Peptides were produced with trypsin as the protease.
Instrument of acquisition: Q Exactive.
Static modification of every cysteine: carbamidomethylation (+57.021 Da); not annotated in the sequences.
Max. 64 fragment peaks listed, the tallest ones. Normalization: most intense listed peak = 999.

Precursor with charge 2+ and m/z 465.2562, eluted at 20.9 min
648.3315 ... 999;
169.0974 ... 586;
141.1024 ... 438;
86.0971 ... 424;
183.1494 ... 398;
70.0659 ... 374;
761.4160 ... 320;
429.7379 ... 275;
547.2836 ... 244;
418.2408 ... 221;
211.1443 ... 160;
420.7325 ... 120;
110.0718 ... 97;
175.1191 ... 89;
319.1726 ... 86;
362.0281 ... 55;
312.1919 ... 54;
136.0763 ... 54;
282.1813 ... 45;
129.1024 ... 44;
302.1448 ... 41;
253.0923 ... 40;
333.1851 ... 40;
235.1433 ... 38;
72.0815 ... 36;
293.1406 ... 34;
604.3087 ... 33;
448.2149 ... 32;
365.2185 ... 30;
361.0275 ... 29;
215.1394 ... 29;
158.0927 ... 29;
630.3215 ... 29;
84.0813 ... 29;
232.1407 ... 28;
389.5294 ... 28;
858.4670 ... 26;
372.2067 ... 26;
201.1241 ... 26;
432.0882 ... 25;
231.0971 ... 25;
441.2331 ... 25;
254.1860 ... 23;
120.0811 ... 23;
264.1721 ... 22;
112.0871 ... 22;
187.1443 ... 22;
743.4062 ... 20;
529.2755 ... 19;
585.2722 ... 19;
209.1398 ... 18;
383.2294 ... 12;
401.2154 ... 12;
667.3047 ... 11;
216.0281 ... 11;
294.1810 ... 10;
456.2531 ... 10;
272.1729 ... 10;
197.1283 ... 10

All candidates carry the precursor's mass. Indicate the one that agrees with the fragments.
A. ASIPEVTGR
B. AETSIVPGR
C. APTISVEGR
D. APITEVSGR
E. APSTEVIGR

D, which is APITEVSGR. How many b and y ions does each candidate match? 5 for A, 5 for B, 8 for C, 12 for D and 6 for E.

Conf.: almost certain
Annotated peaks:
175.1191 y(1)
232.1407 y(2)
319.1726 y(3)
418.2408 y(4)
547.2836 y(5)
648.3315 y(6)
761.4160 y(7)
858.4670 y(8)
429.7379 y(8)²⁺
169.0974 b(2)
282.1813 b(3)
383.2294 b(4)
158.0927 y(1)-NH3
302.1448 y(3)-NH3
401.2154 y(4)-NH3
529.2755 y(5)-H2O
630.3215 y(6)-H2O
743.4062 y(7)-H2O
372.2067 y(7)-H2O²⁺
420.7325 y(8)-H2O²⁺
264.1721 b(3)-H2O
365.2185 b(4)-H2O
141.1024 a(2)
254.1860 a(3)
456.2531 p-H2O²⁺
183.1494 int(PI-CO)
187.1443 int(IT-CO)
197.1283 int(IT-H2O)
211.1443 int(PI)
215.1394 int(IT)
231.0971 int(TE)
294.1810 int(PIT-H2O)
312.1919 int(PIT)
441.2331 int(PITE)
70.0659 imm P
72.0815 imm V
86.0971 imm L/I
112.0871 imm R-NH3